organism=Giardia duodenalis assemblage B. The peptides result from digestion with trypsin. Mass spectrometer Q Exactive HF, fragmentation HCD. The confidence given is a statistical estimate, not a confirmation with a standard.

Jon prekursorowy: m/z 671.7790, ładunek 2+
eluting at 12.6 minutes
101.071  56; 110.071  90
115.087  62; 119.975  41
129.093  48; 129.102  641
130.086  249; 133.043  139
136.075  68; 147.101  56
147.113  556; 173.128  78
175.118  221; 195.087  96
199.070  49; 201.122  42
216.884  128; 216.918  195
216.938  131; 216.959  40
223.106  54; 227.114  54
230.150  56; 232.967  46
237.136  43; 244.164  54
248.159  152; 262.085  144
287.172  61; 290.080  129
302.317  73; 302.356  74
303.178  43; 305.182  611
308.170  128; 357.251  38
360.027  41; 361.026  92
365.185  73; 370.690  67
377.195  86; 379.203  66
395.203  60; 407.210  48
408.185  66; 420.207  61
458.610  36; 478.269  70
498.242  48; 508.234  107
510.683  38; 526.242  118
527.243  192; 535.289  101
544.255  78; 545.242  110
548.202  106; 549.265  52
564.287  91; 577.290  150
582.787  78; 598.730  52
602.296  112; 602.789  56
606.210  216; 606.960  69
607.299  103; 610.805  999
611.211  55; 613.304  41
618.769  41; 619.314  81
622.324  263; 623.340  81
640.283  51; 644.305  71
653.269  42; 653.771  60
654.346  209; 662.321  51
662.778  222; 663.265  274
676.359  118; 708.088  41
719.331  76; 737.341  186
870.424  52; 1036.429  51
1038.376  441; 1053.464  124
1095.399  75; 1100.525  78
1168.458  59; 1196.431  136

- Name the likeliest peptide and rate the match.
  C[Carbamidomethyl]EC[Carbamidomethyl]RPGYDGTK, near certain

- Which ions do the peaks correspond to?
  147.113 y1; 248.159 y2; 305.182 y3; 420.207 y4; 640.283 y6; 737.341 y7; 1053.464 y9; 527.243 y9(2+); 290.080 b2; 606.210 b4; 1038.376 b8; 1095.399 b9; 548.202 b9(2+); 1196.431 b10; 598.730 b10(2+); 129.102 y1-H2O; 130.086 y1-NH3; 230.150 y2-H2O; 287.172 y3-H2O; 719.331 y7-H2O; 510.683 b8-H2O(2+); 133.043 a1; 262.085 a2; 662.778 prec-H2O(2+); 663.265 prec-NH3(2+); 136.075 imm(Y)

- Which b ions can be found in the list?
  b2, b4, b8, b9 and b10.